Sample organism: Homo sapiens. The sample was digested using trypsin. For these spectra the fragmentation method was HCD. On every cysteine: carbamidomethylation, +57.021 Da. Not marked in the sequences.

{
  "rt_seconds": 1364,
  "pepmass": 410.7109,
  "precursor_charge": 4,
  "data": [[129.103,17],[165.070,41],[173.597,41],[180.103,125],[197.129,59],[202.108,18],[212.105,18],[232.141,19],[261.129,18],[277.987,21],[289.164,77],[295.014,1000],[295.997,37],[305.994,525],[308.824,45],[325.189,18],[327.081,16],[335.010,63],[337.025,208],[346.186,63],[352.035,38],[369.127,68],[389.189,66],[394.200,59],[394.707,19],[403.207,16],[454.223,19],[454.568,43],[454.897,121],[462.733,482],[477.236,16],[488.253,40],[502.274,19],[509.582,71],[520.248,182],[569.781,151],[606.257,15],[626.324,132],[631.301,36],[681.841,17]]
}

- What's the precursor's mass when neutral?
  The value is 1638.814 Da, the product of (m/z − 1.00728) and 4.

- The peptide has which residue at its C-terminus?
  Arginine (R)

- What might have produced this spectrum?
  LM[+15.9949]QLVDHRGGGGGGGGR (0.99)

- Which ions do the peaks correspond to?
  173.60: y4(2+) | 197.13: b2-CH4SO | 202.11: y5(2+) | 232.14: y2 | 261.13: b2 | 289.16: y3 | 308.82: y11(3+) | 325.19: b3-CH4SO | 346.19: y4 | 389.19: b3 | 394.20: y10(2+) | 403.21: y5 | 454.22: y11-NH3(2+) | 462.73: y11(2+) | 502.27: b4 | 509.58: y16(3+) | 520.25: y12(2+) | 569.78: y13(2+) | 626.32: y14(2+) | 631.30: y9 | 681.84: y15-NH3(2+)

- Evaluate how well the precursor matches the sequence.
  A theoretical m/z of 410.7075 puts the error at +8.3 ppm.

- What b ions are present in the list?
  b2, b3 and b4.